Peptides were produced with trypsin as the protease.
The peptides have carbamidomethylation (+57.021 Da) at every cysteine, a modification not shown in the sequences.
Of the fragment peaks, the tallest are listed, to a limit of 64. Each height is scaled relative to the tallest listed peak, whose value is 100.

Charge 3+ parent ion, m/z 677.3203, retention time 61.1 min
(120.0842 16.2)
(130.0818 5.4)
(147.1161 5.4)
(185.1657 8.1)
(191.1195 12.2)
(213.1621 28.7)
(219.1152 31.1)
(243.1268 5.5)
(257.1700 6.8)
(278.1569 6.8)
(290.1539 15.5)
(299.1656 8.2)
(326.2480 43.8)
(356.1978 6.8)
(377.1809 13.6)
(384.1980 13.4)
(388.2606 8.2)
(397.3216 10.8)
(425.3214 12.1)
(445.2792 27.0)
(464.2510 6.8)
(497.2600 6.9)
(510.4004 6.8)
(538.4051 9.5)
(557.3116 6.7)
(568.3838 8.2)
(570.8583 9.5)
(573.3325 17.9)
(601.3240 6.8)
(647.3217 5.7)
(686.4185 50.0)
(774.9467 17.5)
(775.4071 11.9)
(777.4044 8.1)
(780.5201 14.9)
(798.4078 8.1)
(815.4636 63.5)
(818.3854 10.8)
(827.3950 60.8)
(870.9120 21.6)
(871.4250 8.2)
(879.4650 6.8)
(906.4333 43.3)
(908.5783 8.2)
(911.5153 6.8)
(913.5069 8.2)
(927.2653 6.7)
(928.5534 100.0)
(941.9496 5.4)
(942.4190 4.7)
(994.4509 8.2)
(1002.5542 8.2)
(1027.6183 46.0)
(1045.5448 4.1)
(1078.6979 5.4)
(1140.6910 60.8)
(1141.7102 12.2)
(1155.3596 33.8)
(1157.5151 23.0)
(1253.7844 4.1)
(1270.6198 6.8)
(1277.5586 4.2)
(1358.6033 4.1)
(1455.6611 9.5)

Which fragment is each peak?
[(278.1569, "y(2)"), (464.2510, "y(4)"), (601.3240, "y(5)"), (994.4509, "y(8)"), (1157.5151, "y(9)"), (1270.6198, "y(10)"), (1455.6611, "y(12)"), (827.3950, "y(14)++"), (870.9120, "y(15)++"), (906.4333, "y(16)++"), (941.9496, "y(17)++"), (219.1152, "b(2)"), (290.1539, "b(3)"), (377.1809, "b(4)"), (942.4190, "b(17)++"), (818.3854, "y(14)-H2O++"), (191.1195, "a(2)")]

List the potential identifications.
1. FAASPTGQLYDMFHSVMK, probability 0.99

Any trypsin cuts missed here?
There are none.

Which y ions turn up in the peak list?
y2, y4, y5, y8, y9, y10, y12, y14, y15, y16 and y17.

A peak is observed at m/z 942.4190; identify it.
The signal at m/z 942.4190 is annotated b(17)++: the first 17 residues (FAASPTGQLYDMFHSVM), charge 2+.

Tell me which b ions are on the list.
b2, b3, b4 and b17.